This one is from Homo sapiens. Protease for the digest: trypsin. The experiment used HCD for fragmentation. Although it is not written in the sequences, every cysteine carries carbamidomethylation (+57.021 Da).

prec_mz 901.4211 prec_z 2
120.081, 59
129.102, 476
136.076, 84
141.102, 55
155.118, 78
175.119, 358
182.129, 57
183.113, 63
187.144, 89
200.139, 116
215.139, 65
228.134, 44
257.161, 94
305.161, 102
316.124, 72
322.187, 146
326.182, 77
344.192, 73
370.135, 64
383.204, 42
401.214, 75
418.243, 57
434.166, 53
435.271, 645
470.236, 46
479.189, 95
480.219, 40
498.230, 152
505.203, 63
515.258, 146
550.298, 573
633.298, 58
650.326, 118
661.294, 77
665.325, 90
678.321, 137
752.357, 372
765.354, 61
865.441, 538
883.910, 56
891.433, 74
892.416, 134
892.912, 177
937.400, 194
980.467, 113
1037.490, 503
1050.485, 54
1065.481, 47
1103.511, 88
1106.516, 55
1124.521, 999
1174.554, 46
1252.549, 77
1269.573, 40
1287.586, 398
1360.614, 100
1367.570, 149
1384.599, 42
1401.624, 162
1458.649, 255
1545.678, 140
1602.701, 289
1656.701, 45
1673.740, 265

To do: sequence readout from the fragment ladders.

The neutral mass calculated from the precursor m/z 901.4211 and charge 2+ is 1800.828 Da.

y ions in order from the C-terminus, measured from water plus a proton (19.018):
y1 175.119: +156.101 = R
y2 322.187: +147.068 = F
y3 435.271: +113.084 = L/I
y4 550.298: +115.027 = D
y5 665.325: +115.027 = D
y6 752.357: +87.032 = S
y7 865.441: +113.084 = L/I
y8 980.467: +115.026 = D
y9 1037.490: +57.023 = G
y10 1124.521: +87.031 = S
y11 1287.586: +163.065 = Y
y12 1401.624: +114.038 = N
y13 1458.649: +57.025 = G
y14 1545.678: +87.029 = S
y15 1602.701: +57.023 = G
y16 1673.740: +71.039 = A
Step from the final y ion to the whole peptide (MH+): 128.09 = K

b series read N-terminus first; origin at a proton (1.007):
b2 200.139: +199.132 = a gap that may be A + K (this step gives no order)
b3 257.161: +57.022 = G
b4 344.192: +87.031 = S
b5 401.214: +57.022 = G
b6 515.258: +114.044 = N
b7 678.321: +163.063 = Y
b8 765.354: +87.033 = S
b10 937.400: +172.046 = a gap that may be D + G (this step gives no order)
b11 1050.485: +113.085 = L/I
b13 1252.549: +202.064 = a gap that may be A + M, or D + S (this step gives no order)
b14 1367.570: +115.021 = D
Spacing between the final b ion and MH+ minus water: 416.25 = a gap that this step does not resolve

The matched peptide reads KAGSGNYSGDISDDLFR and has a calculated mass of 1800.828 Da. The ladders do not distinguish L from I.

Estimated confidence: confident
Peak identities: y10 = 1124.521; y3 = 435.271; y4 = 550.298; y7 = 865.441; y9 = 1037.490; y11 = 1287.586; y6 = 752.357; y1 = 175.119; y15 = 1602.701; y16 = 1673.740; y13 = 1458.649; b10 = 937.400; precursor-NH3^2 = 892.912; y12 = 1401.624; b6-NH3 = 498.230; b14 = 1367.570; y2 = 322.187; b6 = 515.258; y14 = 1545.678; b7 = 678.321; precursor-H2O^2 = 892.416; a7 = 650.326; b2 = 200.139; y8 = 980.467; y2-NH3 = 305.161; b3 = 257.161; y5 = 665.325; imm Y = 136.076; b7-NH3 = 661.294; b4-H2O = 326.182; b13 = 1252.549; b5 = 401.214; b4 = 344.192; int(GSGN) = 316.124; b2-NH3 = 183.113; b8 = 765.354; imm F = 120.081; b2-H2O = 182.129; y3-NH3 = 418.243; y10-H2O = 1106.516; b11 = 1050.485; y16-NH3 = 1656.701; y12-NH3 = 1384.599; b5-H2O = 383.204; y11-H2O = 1269.573